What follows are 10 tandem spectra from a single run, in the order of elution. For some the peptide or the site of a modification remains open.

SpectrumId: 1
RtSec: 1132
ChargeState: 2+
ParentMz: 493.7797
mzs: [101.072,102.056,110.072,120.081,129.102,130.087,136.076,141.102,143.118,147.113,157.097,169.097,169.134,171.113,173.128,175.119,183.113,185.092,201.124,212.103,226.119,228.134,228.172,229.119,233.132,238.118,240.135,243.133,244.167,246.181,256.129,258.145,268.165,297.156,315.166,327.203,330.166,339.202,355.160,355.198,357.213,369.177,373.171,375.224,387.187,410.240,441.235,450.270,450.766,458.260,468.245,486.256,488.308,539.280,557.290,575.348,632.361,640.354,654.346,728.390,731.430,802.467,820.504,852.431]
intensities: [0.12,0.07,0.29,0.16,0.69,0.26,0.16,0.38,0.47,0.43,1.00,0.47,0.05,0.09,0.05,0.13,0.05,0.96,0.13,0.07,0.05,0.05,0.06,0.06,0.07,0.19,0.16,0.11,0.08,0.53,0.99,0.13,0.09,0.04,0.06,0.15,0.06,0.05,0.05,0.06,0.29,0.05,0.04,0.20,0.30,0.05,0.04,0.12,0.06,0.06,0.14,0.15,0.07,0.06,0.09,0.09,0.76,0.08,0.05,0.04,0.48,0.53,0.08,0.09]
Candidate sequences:
- SPVQFRPR	0.25
- IGPAISSVDK	0.15
Different peptides fit this precursor.
Ions assigned under the best match: immonium Q = 101.07; immonium F = 120.08; a_2 = 157.10; y_1 = 175.12; b_2 = 185.09; y_7++ = 450.27; y_4 = 575.35; y_6 = 802.47

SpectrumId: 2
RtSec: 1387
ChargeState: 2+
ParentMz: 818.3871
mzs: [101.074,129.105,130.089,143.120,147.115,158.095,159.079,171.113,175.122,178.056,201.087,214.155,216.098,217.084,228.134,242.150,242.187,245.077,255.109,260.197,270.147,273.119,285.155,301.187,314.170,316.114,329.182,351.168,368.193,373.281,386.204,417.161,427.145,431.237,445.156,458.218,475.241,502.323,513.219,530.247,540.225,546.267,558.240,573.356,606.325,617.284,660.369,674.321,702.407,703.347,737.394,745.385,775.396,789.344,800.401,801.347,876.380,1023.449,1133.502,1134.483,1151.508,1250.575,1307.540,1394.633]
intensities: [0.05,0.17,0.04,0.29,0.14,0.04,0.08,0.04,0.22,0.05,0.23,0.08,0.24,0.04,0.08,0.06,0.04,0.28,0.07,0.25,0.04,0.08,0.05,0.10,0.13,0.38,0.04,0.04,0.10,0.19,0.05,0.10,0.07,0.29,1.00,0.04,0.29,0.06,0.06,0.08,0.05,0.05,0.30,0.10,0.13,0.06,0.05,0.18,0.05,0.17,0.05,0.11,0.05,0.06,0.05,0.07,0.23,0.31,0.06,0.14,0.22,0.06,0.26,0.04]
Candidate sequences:
- SAGIGVQFSDQDGGAAR	0.99
Ions assigned: y_1-NH3 = 158.10; b_2 = 159.08; y_1 = 175.12; b_3 = 216.10; GIG internal = 228.13; AGI internal = 242.15; GVQ internal = 285.16; a_4 = 301.19; b_4 = 329.18; b_5-H2O = 368.19; b_5 = 386.20; y_5 = 431.24; y_6 = 546.27; y_12-NH3++ = 617.28; y_7 = 674.32; y_8 = 789.34; y_9 = 876.38; y_10 = 1023.45; y_11-H2O = 1133.50; y_11-NH3 = 1134.48; y_11 = 1151.51; y_12 = 1250.58

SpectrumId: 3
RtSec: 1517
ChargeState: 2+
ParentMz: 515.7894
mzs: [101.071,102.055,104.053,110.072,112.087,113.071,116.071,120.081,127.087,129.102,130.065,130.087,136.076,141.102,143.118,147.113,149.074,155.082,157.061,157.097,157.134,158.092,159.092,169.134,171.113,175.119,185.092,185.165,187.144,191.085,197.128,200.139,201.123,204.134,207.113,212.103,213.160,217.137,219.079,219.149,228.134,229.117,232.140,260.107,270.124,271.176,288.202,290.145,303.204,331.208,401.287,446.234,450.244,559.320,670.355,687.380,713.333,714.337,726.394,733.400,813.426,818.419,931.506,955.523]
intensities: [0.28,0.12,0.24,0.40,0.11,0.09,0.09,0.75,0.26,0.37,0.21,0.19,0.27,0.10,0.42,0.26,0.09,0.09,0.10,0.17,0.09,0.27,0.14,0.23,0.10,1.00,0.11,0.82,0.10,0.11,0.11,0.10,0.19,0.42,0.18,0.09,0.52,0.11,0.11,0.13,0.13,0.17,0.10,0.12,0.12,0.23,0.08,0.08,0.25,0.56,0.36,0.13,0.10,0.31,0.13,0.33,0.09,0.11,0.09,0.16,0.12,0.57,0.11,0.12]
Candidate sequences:
- VLMQIDGVR	0.99
Ions assigned: immonium Q = 101.07; immonium M = 104.05; immonium R-NH3 = 112.09; y_1-NH3 = 158.09; y_1 = 175.12; a_2 = 185.17; b_2 = 213.16; y_3 = 331.21; y_4 = 446.23; y_5 = 559.32; y_6-NH3 = 670.36; y_6 = 687.38; y_7 = 818.42; y_8 = 931.51

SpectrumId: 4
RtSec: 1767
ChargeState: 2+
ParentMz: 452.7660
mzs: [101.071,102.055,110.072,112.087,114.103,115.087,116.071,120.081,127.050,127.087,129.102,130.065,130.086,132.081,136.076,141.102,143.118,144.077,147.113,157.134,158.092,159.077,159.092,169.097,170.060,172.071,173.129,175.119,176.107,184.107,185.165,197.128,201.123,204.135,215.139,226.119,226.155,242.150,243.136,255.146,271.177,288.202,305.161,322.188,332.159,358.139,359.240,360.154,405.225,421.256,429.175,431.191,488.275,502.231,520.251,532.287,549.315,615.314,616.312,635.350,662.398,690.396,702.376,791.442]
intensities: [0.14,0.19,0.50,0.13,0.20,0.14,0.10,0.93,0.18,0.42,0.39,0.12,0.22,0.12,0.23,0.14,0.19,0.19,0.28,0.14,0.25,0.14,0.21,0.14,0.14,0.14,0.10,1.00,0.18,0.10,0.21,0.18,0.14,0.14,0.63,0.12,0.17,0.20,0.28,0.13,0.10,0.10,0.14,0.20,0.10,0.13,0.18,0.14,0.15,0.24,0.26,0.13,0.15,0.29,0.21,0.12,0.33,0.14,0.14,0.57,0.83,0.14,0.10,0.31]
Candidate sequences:
- LELQVFR	0.95
Ions assigned: immonium Q = 101.07; immonium E = 102.06; immonium R-NH3 = 112.09; immonium F = 120.08; y_1-NH3 = 158.09; y_1 = 175.12; a_2 = 215.14; b_2 = 243.14; y_2-NH3 = 305.16; y_2 = 322.19; y_3 = 421.26; y_4-NH3 = 532.29; y_4 = 549.32; y_5 = 662.40; y_6 = 791.44

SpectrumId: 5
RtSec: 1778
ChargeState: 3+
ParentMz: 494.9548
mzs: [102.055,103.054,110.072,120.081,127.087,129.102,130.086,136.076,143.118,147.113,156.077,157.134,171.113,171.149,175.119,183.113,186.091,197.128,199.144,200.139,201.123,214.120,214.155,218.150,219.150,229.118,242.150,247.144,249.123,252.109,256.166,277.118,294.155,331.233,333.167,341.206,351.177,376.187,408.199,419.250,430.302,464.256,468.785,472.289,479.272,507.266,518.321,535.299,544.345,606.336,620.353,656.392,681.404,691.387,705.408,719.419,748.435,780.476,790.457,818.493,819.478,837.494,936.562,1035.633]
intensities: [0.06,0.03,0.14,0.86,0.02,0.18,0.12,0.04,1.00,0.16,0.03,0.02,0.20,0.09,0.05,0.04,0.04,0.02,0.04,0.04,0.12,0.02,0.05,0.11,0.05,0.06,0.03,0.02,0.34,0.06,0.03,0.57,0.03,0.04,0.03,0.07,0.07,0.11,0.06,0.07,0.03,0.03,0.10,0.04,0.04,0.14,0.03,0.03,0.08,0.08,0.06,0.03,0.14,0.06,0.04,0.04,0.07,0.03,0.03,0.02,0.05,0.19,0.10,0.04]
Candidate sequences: none found

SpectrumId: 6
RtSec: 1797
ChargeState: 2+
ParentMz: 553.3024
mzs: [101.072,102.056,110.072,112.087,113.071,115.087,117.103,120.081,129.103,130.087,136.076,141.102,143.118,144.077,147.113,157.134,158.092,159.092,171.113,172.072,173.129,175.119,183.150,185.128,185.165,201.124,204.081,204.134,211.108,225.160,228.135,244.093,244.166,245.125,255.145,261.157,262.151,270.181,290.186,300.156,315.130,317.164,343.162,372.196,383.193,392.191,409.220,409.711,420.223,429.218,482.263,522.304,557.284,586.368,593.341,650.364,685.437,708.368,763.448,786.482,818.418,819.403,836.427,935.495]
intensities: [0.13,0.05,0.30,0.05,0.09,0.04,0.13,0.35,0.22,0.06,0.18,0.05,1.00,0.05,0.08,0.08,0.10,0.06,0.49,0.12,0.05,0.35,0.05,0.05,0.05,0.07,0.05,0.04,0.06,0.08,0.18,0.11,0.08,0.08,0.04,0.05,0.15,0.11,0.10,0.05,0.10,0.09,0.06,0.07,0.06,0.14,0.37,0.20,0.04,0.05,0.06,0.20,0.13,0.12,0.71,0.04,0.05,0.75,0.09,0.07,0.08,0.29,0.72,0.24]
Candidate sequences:
- GLVQDAIFSR	0.99
Ions assigned: immonium Q = 101.07; immonium R-NH3 = 112.09; immonium F = 120.08; a_2 = 143.12; AI-CO internal = 157.13; y_1-NH3 = 158.09; b_2 = 171.11; y_1 = 175.12; AI internal = 185.13; VQ internal = 228.14; QD internal = 244.09; y_2-NH3 = 245.13; y_2 = 262.15; b_3 = 270.18; DAI internal = 300.16; QDA internal = 315.13; VQD internal = 343.16; y_3-NH3 = 392.19; y_3 = 409.22; y_7-H2O++ = 409.71; y_4 = 522.30; y_5 = 593.34; y_6 = 708.37; y_7-H2O = 818.42; y_7-NH3 = 819.40; y_7 = 836.43; y_8 = 935.50

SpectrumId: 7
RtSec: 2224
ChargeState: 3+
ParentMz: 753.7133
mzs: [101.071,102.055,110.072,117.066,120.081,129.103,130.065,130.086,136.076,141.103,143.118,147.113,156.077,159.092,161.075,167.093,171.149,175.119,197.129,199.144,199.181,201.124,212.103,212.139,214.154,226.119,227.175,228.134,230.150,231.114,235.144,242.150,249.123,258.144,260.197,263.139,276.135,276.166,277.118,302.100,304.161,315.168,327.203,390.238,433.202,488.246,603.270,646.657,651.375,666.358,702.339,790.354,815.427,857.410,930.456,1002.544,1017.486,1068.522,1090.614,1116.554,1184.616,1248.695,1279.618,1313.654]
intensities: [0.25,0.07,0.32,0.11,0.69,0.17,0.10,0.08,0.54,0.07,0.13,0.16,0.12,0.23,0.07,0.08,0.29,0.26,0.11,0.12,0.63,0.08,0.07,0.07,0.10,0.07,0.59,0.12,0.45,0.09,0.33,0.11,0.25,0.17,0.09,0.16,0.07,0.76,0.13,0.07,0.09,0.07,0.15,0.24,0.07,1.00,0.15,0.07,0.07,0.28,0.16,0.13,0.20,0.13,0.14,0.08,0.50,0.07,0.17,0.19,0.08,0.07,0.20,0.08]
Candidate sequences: not identified

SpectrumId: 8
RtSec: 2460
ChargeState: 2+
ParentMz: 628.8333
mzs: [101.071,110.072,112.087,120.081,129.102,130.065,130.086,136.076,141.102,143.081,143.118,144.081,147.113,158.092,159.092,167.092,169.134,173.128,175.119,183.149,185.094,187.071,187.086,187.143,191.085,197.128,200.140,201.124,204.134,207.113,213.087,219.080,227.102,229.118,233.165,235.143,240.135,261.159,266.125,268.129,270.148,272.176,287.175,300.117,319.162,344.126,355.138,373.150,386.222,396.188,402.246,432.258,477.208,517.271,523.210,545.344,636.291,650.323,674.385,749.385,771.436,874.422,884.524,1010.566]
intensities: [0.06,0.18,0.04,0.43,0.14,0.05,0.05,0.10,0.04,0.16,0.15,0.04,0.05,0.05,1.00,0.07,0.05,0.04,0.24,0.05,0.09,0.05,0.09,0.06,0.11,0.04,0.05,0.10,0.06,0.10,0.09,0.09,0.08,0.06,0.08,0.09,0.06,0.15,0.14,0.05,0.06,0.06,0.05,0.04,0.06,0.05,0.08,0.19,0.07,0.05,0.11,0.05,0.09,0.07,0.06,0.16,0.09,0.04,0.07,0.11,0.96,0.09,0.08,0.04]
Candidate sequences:
- ADWLPELGLSR	0.95
Ions assigned: immonium R-NH3 = 112.09; y_1-NH3 = 158.09; immonium W = 159.09; LS-CO internal = 173.13; y_1 = 175.12; b_2 = 187.07; LS internal = 201.12; PE internal = 227.10; b_3-H2O = 355.14; b_3 = 373.15; y_7++ = 386.22; y_4 = 432.26; y_5 = 545.34; y_6 = 674.39; y_7 = 771.44; y_8 = 884.52

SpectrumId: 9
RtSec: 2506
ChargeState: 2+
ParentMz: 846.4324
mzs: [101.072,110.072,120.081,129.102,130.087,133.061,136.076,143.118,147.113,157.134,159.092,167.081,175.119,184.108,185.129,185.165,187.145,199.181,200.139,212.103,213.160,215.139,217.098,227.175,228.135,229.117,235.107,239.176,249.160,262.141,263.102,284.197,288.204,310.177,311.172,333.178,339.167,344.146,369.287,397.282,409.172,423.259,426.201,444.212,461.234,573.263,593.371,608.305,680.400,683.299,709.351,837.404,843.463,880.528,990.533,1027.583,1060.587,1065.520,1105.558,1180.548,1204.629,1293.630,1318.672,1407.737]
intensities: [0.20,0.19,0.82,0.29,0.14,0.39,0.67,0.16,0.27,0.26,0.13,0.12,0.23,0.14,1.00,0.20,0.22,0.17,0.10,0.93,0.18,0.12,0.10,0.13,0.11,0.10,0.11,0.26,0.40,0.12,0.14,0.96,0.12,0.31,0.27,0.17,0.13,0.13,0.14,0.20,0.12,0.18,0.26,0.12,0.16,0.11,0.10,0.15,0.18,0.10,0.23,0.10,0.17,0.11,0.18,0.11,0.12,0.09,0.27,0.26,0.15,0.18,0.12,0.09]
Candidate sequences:
- LYPNVDFYSGIIYK	0.90
Ions assigned: immonium F = 120.08; y_1-H2O = 129.10; y_1-NH3 = 130.09; immonium Y = 136.08; y_1 = 147.11; a_2 = 249.16; GII internal = 284.20; y_2 = 310.18; PNV internal = 311.17; y_3 = 423.26; PNVD internal = 426.20; y_5 = 593.37; y_6 = 680.40; y_7 = 843.46; y_8 = 990.53; y_9 = 1105.56; y_10 = 1204.63; y_11 = 1318.67

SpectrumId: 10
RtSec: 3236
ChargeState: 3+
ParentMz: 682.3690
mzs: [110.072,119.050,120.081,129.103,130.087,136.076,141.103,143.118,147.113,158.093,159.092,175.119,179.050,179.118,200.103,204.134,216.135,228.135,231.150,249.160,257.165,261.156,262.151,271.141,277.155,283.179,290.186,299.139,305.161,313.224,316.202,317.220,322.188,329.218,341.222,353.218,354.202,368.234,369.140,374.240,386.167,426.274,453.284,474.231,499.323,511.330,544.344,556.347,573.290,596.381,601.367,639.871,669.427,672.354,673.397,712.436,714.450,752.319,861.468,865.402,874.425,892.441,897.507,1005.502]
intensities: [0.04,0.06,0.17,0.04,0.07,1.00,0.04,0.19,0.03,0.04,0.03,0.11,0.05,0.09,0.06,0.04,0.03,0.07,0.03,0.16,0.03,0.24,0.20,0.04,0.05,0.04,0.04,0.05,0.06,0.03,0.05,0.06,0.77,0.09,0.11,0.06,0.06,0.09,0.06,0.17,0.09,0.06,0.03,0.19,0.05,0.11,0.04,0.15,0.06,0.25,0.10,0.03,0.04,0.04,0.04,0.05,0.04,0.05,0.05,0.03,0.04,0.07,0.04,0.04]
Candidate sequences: no reliable match

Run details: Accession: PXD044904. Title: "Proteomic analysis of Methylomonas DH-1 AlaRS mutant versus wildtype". The origin of the sample is Methylomonas sp. The study asks why a single-point mutation (L219M) in alanyl-tRNA synthetase raises lactate tolerance in the methanotroph Methylomonas sp. DH-1. Whole-cell proteomes of strains carrying wild-type AlaRS or AlaRS L219M were compared under normal growth and lactate stress. Sample details: strain: DH-1; material: cells; medium: nitrate mineral salts medium with 20% methane. enzyme=trypsin. Measured on Q Exactive Plus (HCD).